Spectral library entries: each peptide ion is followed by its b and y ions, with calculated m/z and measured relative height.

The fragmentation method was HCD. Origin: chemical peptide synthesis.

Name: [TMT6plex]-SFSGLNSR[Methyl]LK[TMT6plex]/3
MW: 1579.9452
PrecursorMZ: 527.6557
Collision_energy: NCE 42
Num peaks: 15
317.202 390 b1
330.242 40 y3^2
373.758 60 y4^2
376.276 909 y1
464.271 180 b2
489.360 999 y2
546.804 70 b8^2
551.303 210 b3
559.348 130 y8^2
608.324 819 b4
632.882 130 y9^2
721.408 310 b5
835.451 210 b6
922.483 90 b7
1117.689 30 y8

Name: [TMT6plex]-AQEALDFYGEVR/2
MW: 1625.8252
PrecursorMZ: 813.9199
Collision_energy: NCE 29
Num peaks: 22
175.119 190 y1
274.187 490 y2
301.207 240 b1
403.230 10 y3
429.266 160 b2
460.251 50 y4
558.308 220 b3
623.315 60 y5
629.346 140 b4
742.430 150 b5
770.383 999 y6
857.457 969 b6
885.410 90 y7
998.494 70 y8
1004.525 220 b7
1069.531 200 y9
1167.588 110 b8
1198.574 110 y10
1224.610 60 b9
1326.632 180 y11
1353.652 420 b10
1452.721 110 b11

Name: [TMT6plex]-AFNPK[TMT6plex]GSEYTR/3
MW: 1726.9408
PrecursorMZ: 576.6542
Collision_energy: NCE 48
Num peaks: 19
175.119 999 y1
276.167 120 y2
301.207 939 b1
439.230 240 y3
448.276 390 b2
508.818 60 b5^2
537.329 60 b6^2
562.319 470 b3
568.273 30 y4
580.845 70 b7^2
583.822 90 y8^2
640.843 20 y9^2
645.366 60 b8^2
655.305 40 y5
659.371 30 b4
712.326 140 y6
714.378 20 y10^2
777.422 20 b10^2
1166.637 20 y8